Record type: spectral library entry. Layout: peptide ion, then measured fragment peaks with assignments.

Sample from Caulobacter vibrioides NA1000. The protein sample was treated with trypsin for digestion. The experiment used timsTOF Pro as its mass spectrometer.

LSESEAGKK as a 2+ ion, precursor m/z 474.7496
257.1621 8 int AGK
258.1814 8 y2-17
324.0991 11
327.6722 13
345.9434 13
350.1826 23
366.1995 22
373.8385 11
375.2306 26
400.6697 19
400.6982 15
403.2654 29 y4
418.2140 12 y8(2+)
418.7161 13
422.0796 18
438.7805 13
441.2084 13
443.2230 17
456.9927 14
465.2314 10
465.7096 15
465.7422 36 precursor-18(2+)
467.7108 21
468.1663 10
479.0139 4
485.2862 16
532.3057 14 y5
561.2164 11
579.2636 11
581.2623 11
584.2706 14
584.2974 16
601.3143 8
602.2776 15
619.3371 100 y6
629.3178 14
681.3468 8
683.2949 8
685.3619 9
713.3665 7
748.3842 49 y7
792.4188 5
799.3920 4
802.3854 9 b8
821.3843 11
828.4061 9
835.4146 88 y8
846.3631 13
846.3999 13
861.4658 11
862.4095 4
948.5018 87 precursor
Posterior probability: 0.90